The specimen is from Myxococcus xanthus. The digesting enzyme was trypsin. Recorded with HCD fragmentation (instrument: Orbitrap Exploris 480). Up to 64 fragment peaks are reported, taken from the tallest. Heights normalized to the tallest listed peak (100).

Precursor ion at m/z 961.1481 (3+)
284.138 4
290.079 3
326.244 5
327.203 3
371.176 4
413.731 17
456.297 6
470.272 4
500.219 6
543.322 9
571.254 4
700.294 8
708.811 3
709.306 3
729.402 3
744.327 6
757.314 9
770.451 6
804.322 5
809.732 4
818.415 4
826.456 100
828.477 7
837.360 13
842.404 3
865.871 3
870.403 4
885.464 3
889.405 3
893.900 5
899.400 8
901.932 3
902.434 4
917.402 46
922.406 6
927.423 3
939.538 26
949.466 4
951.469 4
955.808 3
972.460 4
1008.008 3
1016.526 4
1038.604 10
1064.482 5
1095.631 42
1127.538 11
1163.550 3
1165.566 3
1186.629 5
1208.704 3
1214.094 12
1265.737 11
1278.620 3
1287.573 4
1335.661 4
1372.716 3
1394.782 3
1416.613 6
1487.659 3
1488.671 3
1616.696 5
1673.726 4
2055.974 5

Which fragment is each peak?
456.30,y4
543.32,y5
729.40,y6
826.46,y7
413.73,y7 2+
939.54,y8
470.27,y8 2+
1038.60,y9
1095.63,y10
1208.70,y11
1265.74,y12
1394.78,y13
804.32,b6
917.40,b7
1127.54,b9
1287.57,b10
1416.61,b11
708.81,b11 2+
1487.66,b12
744.33,b12 2+
1616.70,b13
1673.73,b14
837.36,b14 2+
893.90,b15 2+
922.41,b16 2+
2055.97,b18
899.40,b7-H2O
700.29,b11-NH3 2+
889.41,a7
284.14,internal-PW
290.08,internal-C[+57.0215]E
327.20,internal-GIGV
371.18,internal-PLC[+57.0215]
500.22,internal-PLC[+57.0215]E
571.25,internal-PLC[+57.0215]EA
709.31,b11 2+ M+1
1488.67,b12 M+1

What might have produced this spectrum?
EEEREMLPLC[+57.0215]EAEGIGVIPWSPLAR 0.99

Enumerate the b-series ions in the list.
b6, b7, b9, b10, b11, b12, b13, b14, b15, b16 and b18.